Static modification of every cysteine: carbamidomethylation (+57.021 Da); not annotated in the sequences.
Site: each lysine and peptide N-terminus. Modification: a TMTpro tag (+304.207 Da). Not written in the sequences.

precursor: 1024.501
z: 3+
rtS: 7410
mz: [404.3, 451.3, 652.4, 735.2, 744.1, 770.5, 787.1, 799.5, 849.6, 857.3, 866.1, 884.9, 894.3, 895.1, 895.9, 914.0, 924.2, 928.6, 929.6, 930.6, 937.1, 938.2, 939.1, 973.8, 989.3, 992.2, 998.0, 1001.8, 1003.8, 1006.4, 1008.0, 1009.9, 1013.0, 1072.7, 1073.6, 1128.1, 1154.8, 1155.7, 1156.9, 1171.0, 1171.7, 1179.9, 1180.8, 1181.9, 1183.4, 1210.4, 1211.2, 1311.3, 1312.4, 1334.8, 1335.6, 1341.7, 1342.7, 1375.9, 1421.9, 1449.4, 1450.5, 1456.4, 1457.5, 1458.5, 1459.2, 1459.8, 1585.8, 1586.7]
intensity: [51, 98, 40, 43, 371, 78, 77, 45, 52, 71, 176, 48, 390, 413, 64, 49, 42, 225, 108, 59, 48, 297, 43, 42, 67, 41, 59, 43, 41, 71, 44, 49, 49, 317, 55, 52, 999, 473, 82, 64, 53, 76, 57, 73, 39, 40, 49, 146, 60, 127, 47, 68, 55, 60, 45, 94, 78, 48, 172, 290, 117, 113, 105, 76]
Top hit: VTFFEPGSGDEN(+0.98)GTSNKEDEFR, probability 0.75
Precursor neutral mass: 3070.481 Da
Fragment ions: y_10++ (744.1), y_17++ (1072.7), b_5+ (928.6), y_12++ (866.1), b_19++ (1311.3), y_21++ (1334.8), b_5+ M+1 (929.6), b_12+ (1585.8), y_3+ (451.3), b_21++ (1449.4), b_12+ M+1 (1586.7), b_10+ (1341.7), b_20++ (1375.9), b_10+ M+1 (1342.7), b_1+ (404.3), b_4+ (799.5), b_3+ (652.4)

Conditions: Origin (species): Homo sapiens. Sample details: strain: HEK293A; material: cells; extract: streptavidin pulldown of biotinylated proteins; multiplexed conditions: Galphaq(Q209L)-TurboID, Galphaq(wild type)-TurboID, TurboID-CaaX control. The digesting enzyme was trypsin. MS2 spectra: CID, acquired on Orbitrap Fusion. Fragments were measured at unit resolution, so match them within 0.5 m/z.